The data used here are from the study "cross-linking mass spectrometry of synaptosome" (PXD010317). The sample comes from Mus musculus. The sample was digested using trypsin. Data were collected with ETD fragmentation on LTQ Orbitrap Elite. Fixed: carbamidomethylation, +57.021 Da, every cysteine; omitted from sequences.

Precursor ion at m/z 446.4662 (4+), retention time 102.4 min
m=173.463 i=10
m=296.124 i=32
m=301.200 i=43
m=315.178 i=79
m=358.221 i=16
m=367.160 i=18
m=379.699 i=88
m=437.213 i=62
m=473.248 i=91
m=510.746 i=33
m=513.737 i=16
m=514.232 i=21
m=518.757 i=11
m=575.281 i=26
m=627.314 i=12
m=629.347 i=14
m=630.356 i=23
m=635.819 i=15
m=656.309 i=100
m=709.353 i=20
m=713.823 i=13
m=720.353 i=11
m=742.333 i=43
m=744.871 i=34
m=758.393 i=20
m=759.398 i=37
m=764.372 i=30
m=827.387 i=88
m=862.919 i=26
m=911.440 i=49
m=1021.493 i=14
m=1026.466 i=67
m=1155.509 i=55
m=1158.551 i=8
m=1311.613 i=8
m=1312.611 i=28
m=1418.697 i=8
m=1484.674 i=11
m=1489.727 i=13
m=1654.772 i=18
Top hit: DYAFIHFDERDGAVK [firm]
Formula: C81H115N21O25; Calculated mass: 1781.8373 Da; Precursor error: -0.9 ppm; Explained intensity: 88%; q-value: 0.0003; Source protein: Heterogeneous nuclear ribonucleoprotein Q (Syncrip, Q7TMK9); Protein's organism: Mus musculus; Measured neutral mass: 1781.836 Da; Order not fixed by the main ion series: D1-Y2, A13-V14
Assignments:
296.124,c2
301.200,z3
315.178,z6^2
358.221,z4
367.160,c3
379.699,z7^2
437.213,z8^2
473.248,z5
510.746,z9^2
513.737,c8^2
514.232,c4
627.314,c5
629.347,z6
630.356,z6+H
635.819,z11^2
656.309,c10^2
709.353,z12^2
713.823,c11^2
742.333,c12^2
744.871,z13^2
758.393,z7
759.398,z7+H
764.372,c6
827.387,c14^2
911.440,c7
1021.493,z9+H
1026.466,c8
1155.509,c9
1158.551,z10+H
1311.613,c10
1418.697,z12+H